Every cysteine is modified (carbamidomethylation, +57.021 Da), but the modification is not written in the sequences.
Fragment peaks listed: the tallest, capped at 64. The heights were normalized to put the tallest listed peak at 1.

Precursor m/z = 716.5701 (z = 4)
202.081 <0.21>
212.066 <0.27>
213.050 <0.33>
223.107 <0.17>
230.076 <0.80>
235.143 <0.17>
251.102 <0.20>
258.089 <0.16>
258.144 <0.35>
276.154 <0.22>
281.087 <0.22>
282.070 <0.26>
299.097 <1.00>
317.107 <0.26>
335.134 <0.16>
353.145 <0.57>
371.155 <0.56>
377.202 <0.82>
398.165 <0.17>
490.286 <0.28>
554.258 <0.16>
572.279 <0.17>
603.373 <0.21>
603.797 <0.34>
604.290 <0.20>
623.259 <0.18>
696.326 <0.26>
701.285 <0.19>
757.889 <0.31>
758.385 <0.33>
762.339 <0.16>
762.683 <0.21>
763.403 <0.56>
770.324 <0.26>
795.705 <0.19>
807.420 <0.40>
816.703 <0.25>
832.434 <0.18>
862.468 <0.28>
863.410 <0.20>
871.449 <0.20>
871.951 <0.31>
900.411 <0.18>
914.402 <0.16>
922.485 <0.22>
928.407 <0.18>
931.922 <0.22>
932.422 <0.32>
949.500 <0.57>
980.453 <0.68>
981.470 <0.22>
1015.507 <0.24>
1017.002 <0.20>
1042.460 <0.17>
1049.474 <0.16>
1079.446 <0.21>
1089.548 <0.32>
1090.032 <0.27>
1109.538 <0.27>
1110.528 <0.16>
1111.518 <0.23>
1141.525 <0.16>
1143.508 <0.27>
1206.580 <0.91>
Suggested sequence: DNSVYSTSFHDKEM[+15.9949]PCSVCLITEK [very high, 99%]
Elemental formula: C120H187N31O44S3; Calculated mass: 2862.2510 Da; Error: +0.1 ppm; Explained intensity: 50%; Bond coverage: 15 of 23; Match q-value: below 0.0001; Stretches of unproven order: D1-N2, S6-F9, D11-M14, E23-K24
Peak labels: {"a2": 202.081, "b2-H2O": 212.066, "b2-NH3": 213.050, "internal YS-CO": 223.107, "b2": 230.076, "internal YS": 251.102, "internal PC": 258.089, "y2-H2O": 258.144, "y2": 276.154, "b3-H2O": 299.097, "b3": 317.107, "y3": 377.202, "b4-H2O": 398.165, "y4": 490.286, "y5": 603.373, "y10^2": 603.797, "y19^3": 762.339, "y6": 763.403, "y20^3": 816.703, "y7": 862.468, "y14^2": 863.410, "y15^2": 931.922, "y15^2 iso1": 932.422, "y8": 949.500, "y9": 1109.538, "y10": 1206.580}

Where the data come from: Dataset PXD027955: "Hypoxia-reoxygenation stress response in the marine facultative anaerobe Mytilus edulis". This sample is of Mytilus edulis origin. Experimental condition: material: digestive gland mitochondria; extract: phosphoprotein enrichment; treatment: normoxic control. Enzyme: trypsin. Run on Q Exactive.